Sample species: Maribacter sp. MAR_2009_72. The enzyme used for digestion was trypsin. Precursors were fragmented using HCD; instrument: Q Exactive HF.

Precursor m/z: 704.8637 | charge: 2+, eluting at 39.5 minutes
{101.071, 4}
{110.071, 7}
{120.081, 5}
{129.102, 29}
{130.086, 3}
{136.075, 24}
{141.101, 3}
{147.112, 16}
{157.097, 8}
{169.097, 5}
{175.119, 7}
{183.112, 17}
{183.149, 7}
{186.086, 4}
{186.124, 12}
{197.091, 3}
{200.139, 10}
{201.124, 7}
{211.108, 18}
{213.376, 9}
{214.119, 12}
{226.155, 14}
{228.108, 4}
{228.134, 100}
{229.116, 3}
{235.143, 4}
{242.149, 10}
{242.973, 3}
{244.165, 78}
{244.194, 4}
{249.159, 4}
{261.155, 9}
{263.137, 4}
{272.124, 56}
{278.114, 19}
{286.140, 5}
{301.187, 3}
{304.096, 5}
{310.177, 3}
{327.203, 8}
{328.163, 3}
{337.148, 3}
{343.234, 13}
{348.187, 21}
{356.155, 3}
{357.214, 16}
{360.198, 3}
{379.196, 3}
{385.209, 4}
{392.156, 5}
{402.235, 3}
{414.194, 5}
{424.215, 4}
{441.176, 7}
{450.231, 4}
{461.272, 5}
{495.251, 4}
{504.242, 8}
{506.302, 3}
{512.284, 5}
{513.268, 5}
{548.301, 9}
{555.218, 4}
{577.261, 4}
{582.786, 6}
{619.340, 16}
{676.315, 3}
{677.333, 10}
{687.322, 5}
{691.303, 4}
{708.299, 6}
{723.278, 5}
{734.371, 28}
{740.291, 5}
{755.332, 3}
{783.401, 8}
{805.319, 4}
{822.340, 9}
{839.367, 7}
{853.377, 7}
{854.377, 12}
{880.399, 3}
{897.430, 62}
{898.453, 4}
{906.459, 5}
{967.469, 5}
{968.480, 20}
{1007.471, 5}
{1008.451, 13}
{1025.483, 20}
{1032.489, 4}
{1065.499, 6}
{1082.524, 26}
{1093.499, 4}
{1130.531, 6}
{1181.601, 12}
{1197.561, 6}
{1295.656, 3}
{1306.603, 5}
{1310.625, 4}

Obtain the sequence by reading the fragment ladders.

The precursor appears at m/z 704.8637 with charge 2+; its neutral mass is 1407.713 Da.

From a start of water plus a proton (19.018), the y ions read from the C-terminal end:
y1 147.112: +128.094 = K
y2 244.165: +97.053 = P
y3 343.234: +99.069 = V
y4 506.302: +163.068 = Y
y6 783.401: +277.099 = a gap consistent with N + Y
y7 897.430: +114.029 = N
y8 968.480: +71.050 = A
y9 1082.524: +114.044 = N
y10 1181.601: +99.077 = V
y11 1295.656: +114.055 = N
Step from the last y ion to MH+: 113.06 = L/I

The b-ion series, read from the N-terminus, with a start of 1.007 (one proton):
b2 228.134: +227.127 = a gap consistent with A + R, or L/I + N, or Q + V
b3 327.203: +99.069 = V
b5 512.284: +185.081 = a gap consistent with A + N, or G + Q

Result: LNVNAN<277.099>YVPK, incomplete where a mass is shown. Leu and Ile weigh the same, so both are written L.

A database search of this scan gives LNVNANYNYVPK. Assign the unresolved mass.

The gap of 277.099 is YN, calculated 277.106.
The whole peptide comes to 1407.715 Da, against 1407.713 measured.

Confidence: almost certain, 99%
Ion assignments: [(129.102, "y1-H2O"), (130.086, "y1-NH3"), (136.075, "imm. Y"), (147.112, "y1"), (186.086, "internal-NA"), (186.124, "internal-NV-CO"), (200.139, "a2"), (211.108, "b2-NH3"), (214.119, "internal-NV"), (226.155, "y2-H2O"), (228.134, "b2"), (235.143, "internal-YV-CO"), (244.165, "y2"), (263.137, "internal-YV"), (278.114, "internal-NY"), (310.177, "b3-NH3"), (327.203, "b3"), (328.163, "internal-NVN"), (343.234, "y3"), (392.156, "internal-NYN"), (424.215, "b4-NH3"), (441.176, "internal-YNY"), (495.251, "b5-NH3"), (506.302, "y4"), (512.284, "b5"), (555.218, "internal-NYNY"), (582.786, "y10-NH3++"), (783.401, "y6"), (897.430, "y7"), (968.480, "y8"), (1065.499, "y9-NH3"), (1082.524, "y9"), (1181.601, "y10"), (1295.656, "y11")]